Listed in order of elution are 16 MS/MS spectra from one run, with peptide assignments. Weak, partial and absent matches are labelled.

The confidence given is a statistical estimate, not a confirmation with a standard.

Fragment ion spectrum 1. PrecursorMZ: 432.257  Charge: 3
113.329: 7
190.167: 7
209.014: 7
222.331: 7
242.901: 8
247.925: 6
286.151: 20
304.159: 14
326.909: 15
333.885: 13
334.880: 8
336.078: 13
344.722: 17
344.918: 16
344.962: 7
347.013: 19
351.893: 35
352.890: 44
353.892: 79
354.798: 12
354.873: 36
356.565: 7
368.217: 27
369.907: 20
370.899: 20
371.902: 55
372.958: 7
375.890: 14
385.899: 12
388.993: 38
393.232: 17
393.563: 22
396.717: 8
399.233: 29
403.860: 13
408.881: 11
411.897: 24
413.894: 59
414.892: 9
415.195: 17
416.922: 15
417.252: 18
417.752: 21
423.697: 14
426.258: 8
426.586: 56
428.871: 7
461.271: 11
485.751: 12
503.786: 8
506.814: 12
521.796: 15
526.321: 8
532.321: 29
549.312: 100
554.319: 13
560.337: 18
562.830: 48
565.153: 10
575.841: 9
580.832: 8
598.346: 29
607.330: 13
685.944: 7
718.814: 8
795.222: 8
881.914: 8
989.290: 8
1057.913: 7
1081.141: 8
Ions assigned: 461.271 = y4; 560.337 = y5 +V; 344.722 = y6^2 +K; 562.830 = y10^2; 607.330 = b6; 368.217 = b7^2 +K; 417.752 = b8^2 +V; 532.321 = b10^2 +TK; 554.319 = y10-NH3^2; 580.832 = b11-NH3^2; 426.258 = prec-H2O^3; 426.586 = prec-NH3^3
Assignment: GLNKGHKVTKNV, strong, 90%

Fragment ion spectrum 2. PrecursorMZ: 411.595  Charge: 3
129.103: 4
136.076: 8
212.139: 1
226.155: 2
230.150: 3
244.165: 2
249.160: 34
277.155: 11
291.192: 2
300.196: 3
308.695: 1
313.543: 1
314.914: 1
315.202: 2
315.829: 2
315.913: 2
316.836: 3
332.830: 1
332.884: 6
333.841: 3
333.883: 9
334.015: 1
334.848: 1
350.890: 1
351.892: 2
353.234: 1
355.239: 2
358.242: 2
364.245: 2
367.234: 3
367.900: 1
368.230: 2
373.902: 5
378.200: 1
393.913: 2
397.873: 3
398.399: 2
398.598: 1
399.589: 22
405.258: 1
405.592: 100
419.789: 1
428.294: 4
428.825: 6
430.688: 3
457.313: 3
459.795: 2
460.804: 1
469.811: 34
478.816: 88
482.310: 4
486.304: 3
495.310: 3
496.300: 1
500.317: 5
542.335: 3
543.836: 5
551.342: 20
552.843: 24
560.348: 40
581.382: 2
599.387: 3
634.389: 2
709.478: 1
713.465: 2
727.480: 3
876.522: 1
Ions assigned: 244.165 = y2 +PK; 315.202 = y3 +A; 500.317 = y5 +GK; 599.387 = y6 +V; 300.196 = y6^2; 727.480 = y7 +K; 364.245 = y7^2; 428.294 = y8^2 +K; 478.816 = y9^2 +T; 560.348 = y10^2 +Y; 373.902 = y10^3; 277.155 = b2 +LY; 378.200 = b3 +T; 634.389 = b5 +KK; 367.234 = b6^2 +V; 459.795 = b8^2 +GK; 495.310 = b9^2 +A; 543.836 = b10^2 +P; 129.103 = y1-H2O; 226.155 = y2-H2O; 469.811 = y9-H2O^2; 551.342 = y10-H2O^2; 308.695 = b5-H2O^2; 486.304 = b9-H2O^2; 249.160 = a2; 405.592 = prec-H2O^3; 212.139 = int TK-H2O; 230.150 = int TK; 358.242 = int TKK; 457.313 = int TKKV; 136.076 = immonium Y
Assignment: LYTKKVGKAPK, very strong, 99%

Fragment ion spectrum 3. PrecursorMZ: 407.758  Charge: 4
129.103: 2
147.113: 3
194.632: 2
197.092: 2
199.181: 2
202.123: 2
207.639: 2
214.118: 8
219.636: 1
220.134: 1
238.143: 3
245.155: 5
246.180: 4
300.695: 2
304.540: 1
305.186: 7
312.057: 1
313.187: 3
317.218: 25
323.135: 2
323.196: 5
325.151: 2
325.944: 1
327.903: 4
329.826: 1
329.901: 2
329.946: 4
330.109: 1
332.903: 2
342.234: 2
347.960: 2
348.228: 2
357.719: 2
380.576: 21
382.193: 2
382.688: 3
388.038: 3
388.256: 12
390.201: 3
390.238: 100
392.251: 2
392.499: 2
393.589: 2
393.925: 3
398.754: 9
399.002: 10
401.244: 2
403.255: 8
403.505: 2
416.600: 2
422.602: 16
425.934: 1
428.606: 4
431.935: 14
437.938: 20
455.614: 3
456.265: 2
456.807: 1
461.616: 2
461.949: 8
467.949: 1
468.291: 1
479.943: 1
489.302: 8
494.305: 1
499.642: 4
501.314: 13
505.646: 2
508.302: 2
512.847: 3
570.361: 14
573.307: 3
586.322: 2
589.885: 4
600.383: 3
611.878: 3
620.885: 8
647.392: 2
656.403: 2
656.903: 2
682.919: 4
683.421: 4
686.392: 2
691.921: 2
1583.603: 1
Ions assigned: 147.113 = y1 +K; 246.180 = y2 +V; 317.218 = y3 +A; 388.256 = y4 +A; 194.632 = y4^2; 489.302 = y5 +T; 245.155 = y5^2; 467.949 = y13^3; 505.646 = y14^3 +L; 304.540 = b8^3; 512.847 = b9^2 +L; 342.234 = b9^3; 570.361 = b10^2 +D; 380.576 = b10^3; 620.885 = b11^2 +T; 656.403 = b12^2 +A; 437.938 = b12^3; 691.921 = b13^2 +A; 461.616 = b13^3; 129.103 = y1-H2O; 586.322 = y6-H2O; 611.878 = b11-H2O^2; 647.392 = b12-H2O^2; 682.919 = b13-H2O^2; 199.181 = a2; 403.255 = prec-H2O^4; 403.505 = prec-NH3^4; 656.903 = b12^2 isotope; 683.421 = b13-H2O^2 isotope
Assignment: LLKKKKGDLDTAAVK, very strong, 99%

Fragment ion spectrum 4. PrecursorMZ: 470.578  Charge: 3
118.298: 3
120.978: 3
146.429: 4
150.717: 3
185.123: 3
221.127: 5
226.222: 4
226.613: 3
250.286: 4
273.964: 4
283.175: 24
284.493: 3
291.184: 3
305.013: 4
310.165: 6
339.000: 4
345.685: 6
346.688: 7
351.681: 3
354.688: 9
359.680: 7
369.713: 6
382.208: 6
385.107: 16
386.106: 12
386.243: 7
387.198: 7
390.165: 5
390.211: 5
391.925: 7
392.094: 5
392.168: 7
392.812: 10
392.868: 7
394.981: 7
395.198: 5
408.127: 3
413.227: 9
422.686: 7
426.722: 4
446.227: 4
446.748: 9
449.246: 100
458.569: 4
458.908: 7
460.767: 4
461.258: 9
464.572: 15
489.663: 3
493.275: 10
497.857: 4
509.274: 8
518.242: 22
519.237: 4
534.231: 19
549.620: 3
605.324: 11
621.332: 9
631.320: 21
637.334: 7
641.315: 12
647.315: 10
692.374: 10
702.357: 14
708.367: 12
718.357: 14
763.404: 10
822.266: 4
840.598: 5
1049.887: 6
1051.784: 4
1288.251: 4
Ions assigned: 509.274 = y4; 637.334 = y5 +Q; 708.367 = y6 +A; 354.688 = y6^2; 390.211 = y7^2 +A; 446.748 = y8^2 +L; 518.242 = b4; 631.320 = b5 +L; 702.357 = b6 +A; 351.681 = b6^2; 387.198 = b7^2 +A; 310.165 = y5-H2O^2; 345.685 = y6-H2O^2; 449.246 = prec-CH4SO^3; 464.572 = prec-H2O^3
Assignment: RTMELAAQSM(+15.99)KK, weak, 55% or RTM(+15.99)ELAAQSMKK, very weak, 35%

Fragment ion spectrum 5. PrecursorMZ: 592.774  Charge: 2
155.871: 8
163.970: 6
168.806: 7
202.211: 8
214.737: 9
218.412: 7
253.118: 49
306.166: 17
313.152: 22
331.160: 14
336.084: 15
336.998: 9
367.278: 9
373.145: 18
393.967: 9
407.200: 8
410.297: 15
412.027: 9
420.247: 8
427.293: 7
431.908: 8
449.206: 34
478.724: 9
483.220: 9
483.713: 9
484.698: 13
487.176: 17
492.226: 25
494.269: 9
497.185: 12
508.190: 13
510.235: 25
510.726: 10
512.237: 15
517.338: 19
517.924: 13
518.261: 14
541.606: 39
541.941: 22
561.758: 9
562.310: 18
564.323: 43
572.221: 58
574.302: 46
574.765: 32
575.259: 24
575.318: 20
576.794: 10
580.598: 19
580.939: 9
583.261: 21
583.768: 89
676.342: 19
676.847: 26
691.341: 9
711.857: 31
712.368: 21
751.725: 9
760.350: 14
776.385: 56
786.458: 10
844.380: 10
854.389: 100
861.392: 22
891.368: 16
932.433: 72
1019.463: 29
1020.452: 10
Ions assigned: 253.118 = y2 +SF; 512.237 = y5 +STA; 854.389 = y9; 331.160 = b3 +SDK; 760.350 = b8; 861.392 = b9 +T; 932.433 = b10 +A; 1019.463 = b11 +S; 510.235 = b11^2; 313.152 = b3-H2O; 583.768 = prec-H2O^2
Assignment: SDKPGSTSTASF, very strong, 99%

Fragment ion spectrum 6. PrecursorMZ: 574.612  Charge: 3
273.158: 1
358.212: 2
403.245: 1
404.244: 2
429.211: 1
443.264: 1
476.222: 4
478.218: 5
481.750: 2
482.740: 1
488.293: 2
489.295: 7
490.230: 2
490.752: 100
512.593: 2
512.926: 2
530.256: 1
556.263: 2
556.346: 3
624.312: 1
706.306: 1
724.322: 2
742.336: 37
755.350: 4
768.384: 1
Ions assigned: 624.312 = y5; 755.350 = y6 +M; 490.752 = y8^2 +PK; 768.384 = y14^2; 512.593 = y14^3; 429.211 = b5; 530.256 = b6 +T; 742.336 = b8 +PD; 481.750 = y8-H2O^2; 724.322 = b8-H2O; 512.926 = y14^3 isotope
Assignment: ADGGKTPDPKMNARTY, strong, 90%

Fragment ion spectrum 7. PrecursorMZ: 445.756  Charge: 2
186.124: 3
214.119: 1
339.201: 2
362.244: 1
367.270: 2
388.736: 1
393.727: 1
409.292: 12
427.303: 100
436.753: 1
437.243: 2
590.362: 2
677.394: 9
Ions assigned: 590.362 = y5; 677.394 = y6 +S; 339.201 = y6^2; 388.736 = y7^2 +V; 214.119 = b2 +NV; 186.124 = a2; 436.753 = prec-H2O^2; 437.243 = prec-NH3^2
Assignment: NVSSISRK, strong, 90%

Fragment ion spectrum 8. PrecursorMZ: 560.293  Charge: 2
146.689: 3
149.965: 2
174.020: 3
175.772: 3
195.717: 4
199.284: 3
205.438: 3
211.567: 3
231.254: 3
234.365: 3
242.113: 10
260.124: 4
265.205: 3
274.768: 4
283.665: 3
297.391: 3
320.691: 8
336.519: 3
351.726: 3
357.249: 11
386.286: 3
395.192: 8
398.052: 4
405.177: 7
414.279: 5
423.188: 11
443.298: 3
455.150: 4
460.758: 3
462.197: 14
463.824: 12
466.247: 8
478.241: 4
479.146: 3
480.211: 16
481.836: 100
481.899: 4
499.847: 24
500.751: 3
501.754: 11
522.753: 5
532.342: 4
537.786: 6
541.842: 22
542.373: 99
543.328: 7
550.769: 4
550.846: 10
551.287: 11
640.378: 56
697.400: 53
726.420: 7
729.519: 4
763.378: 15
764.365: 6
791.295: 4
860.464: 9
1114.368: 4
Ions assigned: 543.328 = y5; 640.378 = y6 +P; 320.691 = y6^2; 697.400 = y7 +G; 860.464 = y8 +Y; 260.124 = b3 +TSA; 423.188 = b4 +Y; 480.211 = b5 +G; 501.754 = b10^2; 242.113 = b3-H2O; 405.177 = b4-H2O; 462.197 = b5-H2O; 395.192 = a4; 551.287 = prec-H2O^2
Assignment: TSAYGPPTRAV, very strong, 99%

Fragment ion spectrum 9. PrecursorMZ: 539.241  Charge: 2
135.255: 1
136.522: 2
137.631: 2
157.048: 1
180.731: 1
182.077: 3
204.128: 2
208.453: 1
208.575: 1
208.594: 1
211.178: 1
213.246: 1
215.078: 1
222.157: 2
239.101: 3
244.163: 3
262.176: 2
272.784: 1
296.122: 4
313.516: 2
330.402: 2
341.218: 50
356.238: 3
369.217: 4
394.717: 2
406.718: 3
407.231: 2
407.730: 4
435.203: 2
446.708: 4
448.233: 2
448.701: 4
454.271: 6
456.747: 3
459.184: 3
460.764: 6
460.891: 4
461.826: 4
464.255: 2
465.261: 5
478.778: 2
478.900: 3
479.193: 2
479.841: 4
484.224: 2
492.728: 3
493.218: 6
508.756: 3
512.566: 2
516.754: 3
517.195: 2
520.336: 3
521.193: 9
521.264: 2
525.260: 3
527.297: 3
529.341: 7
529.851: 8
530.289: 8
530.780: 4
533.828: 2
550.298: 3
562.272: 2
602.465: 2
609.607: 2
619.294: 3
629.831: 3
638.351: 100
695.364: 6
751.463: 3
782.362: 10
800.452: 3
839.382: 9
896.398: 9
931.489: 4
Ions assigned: 239.101 = y2 +GY; 296.122 = y3 +G; 459.184 = y4 +Y; 448.233 = b4; 562.272 = b6 +GG; 619.294 = b7 +G; 782.362 = b8 +Y; 839.382 = b9 +G; 896.398 = b10 +G; 448.701 = b10^2
Assignment: RGAYGGGYGGY, strong, 90%

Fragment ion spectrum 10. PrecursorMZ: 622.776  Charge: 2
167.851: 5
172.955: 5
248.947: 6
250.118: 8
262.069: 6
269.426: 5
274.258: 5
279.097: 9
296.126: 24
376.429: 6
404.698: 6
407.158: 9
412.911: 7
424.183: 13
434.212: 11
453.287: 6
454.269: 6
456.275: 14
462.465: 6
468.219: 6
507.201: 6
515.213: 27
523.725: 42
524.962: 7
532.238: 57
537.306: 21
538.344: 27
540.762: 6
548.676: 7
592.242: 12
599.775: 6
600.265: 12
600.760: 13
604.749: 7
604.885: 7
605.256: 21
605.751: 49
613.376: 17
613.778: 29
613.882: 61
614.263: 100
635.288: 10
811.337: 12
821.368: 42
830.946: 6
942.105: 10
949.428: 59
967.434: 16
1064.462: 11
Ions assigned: 296.126 = y2 +NY; 424.183 = y3 +Q; 811.337 = y6 +SNW; 967.434 = y7 +R; 434.212 = b3 +NYR; 635.288 = b5 +SN; 821.368 = b6 +W; 949.428 = b7 +Q; 532.238 = b8^2 +N; 279.097 = y2-NH3; 407.158 = y3-NH3; 523.725 = b8-NH3^2; 250.118 = a2; 614.263 = prec-NH3^2
Assignment: NYRSNWQNY, very strong, 99%

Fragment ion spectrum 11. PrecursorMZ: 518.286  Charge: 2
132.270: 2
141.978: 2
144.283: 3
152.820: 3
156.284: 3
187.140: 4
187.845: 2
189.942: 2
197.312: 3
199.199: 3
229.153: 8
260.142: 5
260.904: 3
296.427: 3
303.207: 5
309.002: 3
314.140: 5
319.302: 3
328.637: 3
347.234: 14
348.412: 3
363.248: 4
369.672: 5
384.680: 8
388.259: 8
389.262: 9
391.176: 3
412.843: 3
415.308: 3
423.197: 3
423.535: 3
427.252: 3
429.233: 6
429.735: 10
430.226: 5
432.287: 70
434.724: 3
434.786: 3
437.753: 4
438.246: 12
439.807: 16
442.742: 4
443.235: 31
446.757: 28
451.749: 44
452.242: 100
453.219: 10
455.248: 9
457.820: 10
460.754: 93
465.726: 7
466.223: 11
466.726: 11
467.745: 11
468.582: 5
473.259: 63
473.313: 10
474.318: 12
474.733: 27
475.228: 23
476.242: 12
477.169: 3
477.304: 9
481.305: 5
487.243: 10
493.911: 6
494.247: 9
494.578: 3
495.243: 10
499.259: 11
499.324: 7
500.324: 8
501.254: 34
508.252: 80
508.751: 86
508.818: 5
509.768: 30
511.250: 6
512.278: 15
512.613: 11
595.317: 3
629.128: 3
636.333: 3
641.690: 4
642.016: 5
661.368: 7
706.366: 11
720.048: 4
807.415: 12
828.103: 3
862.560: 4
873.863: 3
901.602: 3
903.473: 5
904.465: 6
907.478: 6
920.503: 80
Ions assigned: 229.153 = y2 +LP; 907.478 = y8; 260.142 = b2 +KM; 706.366 = b6; 807.415 = b7 +T; 920.503 = b8 +L; 460.754 = b8^2; 427.252 = b4-H2O; 903.473 = b8-NH3; 451.749 = b8-H2O^2; 452.242 = b8-NH3^2; 509.768 = prec-NH3^2
Assignment: KMKGNFTLP, moderate, 80% or anything else, very weak, 20%

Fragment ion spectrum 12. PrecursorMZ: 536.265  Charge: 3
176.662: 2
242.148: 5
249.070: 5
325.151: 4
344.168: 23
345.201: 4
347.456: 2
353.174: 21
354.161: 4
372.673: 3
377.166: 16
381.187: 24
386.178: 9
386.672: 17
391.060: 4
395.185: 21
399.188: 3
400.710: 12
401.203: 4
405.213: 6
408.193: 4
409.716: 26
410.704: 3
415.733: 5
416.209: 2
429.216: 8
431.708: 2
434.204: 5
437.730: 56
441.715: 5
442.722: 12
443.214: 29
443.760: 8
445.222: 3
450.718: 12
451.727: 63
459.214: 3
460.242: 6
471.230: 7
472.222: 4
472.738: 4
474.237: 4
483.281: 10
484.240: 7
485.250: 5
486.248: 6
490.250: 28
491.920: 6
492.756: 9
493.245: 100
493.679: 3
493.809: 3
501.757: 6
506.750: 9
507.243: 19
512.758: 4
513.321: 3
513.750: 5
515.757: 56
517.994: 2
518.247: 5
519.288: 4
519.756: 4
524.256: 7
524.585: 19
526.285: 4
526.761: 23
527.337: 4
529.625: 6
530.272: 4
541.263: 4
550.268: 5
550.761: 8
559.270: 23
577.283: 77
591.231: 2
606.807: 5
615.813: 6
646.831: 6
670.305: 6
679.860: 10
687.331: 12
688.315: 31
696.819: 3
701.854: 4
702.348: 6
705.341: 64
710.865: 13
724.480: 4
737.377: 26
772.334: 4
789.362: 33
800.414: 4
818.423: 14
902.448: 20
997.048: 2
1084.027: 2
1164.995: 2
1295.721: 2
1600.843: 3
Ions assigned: 249.070 = y2 +DD; 377.166 = y3 +K; 490.250 = y4 +L; 577.283 = y5 +S; 705.341 = y6 +Q; 353.174 = y6^2; 818.423 = y7 +I; 409.716 = y7^2; 646.831 = y11^2; 710.865 = y12^2 +Q; 471.230 = b4; 789.362 = b7 +NGF; 395.185 = b7^2; 902.448 = b8 +I; 451.727 = b8^2; 515.757 = b9^2 +Q; 559.270 = b10^2 +S; 615.813 = b11^2 +L; 679.860 = b12^2 +K; 737.377 = b13^2 +D; 687.331 = y6-H2O; 688.315 = y6-NH3; 344.168 = y6-H2O^2; 800.414 = y7-H2O; 400.710 = y7-H2O^2; 401.203 = y7-NH3^2; 701.854 = y12-H2O^2; 702.348 = y12-NH3^2; 772.334 = b7-NH3; 386.178 = b7-H2O^2; 386.672 = b7-NH3^2; 442.722 = b8-H2O^2; 443.214 = b8-NH3^2; 506.750 = b9-H2O^2; 507.243 = b9-NH3^2; 550.268 = b10-H2O^2; 550.761 = b10-NH3^2; 606.807 = b11-H2O^2; 242.148 = int IQ
Assignment: ADQRNGFIQSLKDD, very strong, 99%

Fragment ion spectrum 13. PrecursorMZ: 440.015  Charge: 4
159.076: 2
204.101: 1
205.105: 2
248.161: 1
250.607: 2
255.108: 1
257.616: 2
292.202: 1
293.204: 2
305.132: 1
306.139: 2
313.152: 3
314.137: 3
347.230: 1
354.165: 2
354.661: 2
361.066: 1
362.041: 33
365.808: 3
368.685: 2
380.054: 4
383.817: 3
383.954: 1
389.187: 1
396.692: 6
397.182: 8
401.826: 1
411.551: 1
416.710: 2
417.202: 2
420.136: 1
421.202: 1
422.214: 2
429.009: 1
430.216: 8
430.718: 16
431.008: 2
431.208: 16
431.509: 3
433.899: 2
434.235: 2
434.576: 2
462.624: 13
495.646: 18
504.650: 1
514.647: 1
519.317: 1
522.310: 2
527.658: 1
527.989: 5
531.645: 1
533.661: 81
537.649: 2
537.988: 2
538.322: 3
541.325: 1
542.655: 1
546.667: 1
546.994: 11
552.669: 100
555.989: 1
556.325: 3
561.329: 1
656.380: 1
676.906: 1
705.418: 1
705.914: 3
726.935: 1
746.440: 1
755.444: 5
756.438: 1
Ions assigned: 248.161 = y2 +TK; 347.230 = y3 +V; 462.624 = y13^3; 495.646 = y14^3 +V; 533.661 = y15^3 +N; 552.669 = y16^3 +G; 159.076 = b2 +TG; 656.380 = b13^2; 705.914 = b14^2 +V; 755.444 = b15^2 +V; 537.649 = b16^3 +T; 255.108 = b3-H2O; 746.440 = b15-H2O^2; 537.988 = b16^3 isotope; 538.322 = b16^3 2nd isotope
Assignment: TGNVSIRGRILSGVVTK, strong, 95%

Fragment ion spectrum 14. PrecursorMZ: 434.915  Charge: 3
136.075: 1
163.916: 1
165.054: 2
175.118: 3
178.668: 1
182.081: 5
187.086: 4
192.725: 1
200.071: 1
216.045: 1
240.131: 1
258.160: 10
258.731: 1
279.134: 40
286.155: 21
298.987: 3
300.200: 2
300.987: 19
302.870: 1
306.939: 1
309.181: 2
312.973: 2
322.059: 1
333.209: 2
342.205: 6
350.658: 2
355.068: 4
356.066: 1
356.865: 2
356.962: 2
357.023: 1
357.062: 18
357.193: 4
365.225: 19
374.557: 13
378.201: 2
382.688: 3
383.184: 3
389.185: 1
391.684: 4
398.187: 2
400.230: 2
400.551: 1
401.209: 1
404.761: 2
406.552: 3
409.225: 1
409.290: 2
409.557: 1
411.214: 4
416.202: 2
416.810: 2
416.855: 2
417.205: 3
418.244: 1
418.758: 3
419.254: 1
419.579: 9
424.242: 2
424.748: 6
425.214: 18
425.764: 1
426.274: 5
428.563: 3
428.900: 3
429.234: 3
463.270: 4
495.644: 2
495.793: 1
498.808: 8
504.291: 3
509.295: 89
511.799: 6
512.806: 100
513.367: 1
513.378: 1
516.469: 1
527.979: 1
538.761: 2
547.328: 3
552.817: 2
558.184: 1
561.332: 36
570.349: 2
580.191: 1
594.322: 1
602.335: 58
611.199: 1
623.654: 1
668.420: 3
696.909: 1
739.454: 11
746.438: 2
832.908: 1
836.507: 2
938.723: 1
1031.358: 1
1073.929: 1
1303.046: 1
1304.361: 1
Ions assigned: 182.081 = y1 +Y; 279.134 = y2 +P; 378.201 = y3 +V; 509.295 = y9^2; 602.335 = y10^2 +W; 286.155 = b2 +VW; 357.193 = b3 +A; 463.270 = b8^2; 512.806 = b9^2 +V; 561.332 = b10^2 +P; 504.291 = b9-NH3^2; 552.817 = b10-NH3^2; 258.160 = a2; 136.075 = immonium Y
Assignment: VWAKGIRNVPY, very strong, 99%

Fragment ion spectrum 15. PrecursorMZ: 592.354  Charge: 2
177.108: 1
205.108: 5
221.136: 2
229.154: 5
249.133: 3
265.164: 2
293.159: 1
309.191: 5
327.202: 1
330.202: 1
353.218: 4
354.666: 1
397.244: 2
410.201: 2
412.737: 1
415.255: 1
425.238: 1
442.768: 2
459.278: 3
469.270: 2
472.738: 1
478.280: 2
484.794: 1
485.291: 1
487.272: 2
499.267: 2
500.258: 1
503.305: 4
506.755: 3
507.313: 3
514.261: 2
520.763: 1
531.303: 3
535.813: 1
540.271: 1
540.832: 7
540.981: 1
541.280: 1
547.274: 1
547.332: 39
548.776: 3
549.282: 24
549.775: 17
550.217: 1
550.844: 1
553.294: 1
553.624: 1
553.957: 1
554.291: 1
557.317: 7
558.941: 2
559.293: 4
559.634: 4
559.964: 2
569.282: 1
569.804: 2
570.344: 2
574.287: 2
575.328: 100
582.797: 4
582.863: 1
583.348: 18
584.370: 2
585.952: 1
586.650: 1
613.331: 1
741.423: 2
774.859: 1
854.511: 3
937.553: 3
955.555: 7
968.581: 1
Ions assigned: 229.154 = y2 +PL; 330.202 = y3 +T; 514.261 = b4; 613.331 = b5 +V; 741.423 = b6 +K; 854.511 = b7 +L; 955.555 = b8 +T; 478.280 = b8^2; 937.553 = b8-H2O; 583.348 = prec-H2O^2
Assignment: REVEVKLTPL, strong, 90%

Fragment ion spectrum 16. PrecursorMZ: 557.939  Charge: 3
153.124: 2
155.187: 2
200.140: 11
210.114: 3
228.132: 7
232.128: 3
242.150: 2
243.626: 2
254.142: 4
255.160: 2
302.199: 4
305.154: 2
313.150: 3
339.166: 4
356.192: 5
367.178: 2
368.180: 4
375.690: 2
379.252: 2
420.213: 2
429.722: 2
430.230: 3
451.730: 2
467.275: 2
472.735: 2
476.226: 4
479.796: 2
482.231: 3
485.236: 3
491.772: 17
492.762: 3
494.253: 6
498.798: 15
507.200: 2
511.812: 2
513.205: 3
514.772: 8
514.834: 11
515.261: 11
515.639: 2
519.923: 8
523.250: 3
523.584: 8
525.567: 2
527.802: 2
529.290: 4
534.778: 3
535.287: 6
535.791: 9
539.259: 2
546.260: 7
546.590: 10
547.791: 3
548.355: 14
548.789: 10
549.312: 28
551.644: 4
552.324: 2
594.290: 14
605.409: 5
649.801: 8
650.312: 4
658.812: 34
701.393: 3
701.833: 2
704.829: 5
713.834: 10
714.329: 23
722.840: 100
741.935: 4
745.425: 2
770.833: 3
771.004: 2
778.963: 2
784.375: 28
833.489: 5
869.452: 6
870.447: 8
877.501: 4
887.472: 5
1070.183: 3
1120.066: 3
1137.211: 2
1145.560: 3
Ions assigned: 255.160 = y4^2; 429.722 = y6^2 +WY; 494.253 = y7^2 +E; 594.290 = y9^2 +AE; 658.812 = y10^2 +E; 722.840 = y11^2 +Q; 482.231 = y11^3; 519.923 = y12^3 +L; 228.132 = b2 +NL; 356.192 = b3 +Q; 485.236 = b4 +E; 649.801 = y10-H2O^2; 713.834 = y11-H2O^2; 714.329 = y11-NH3^2; 339.166 = b3-NH3; 200.140 = a2
Assignment: NLQEAEEWYKSKF, very strong, 99%

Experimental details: The analysed material came from Homo sapiens. The sample: material: peripheral blood mononuclear cells; clinical group: acute myeloid leukemia; extract: HLA-bound peptides (immunoprecipitation). Enzyme: none (no digestion step). Precursor fragmentation: CID.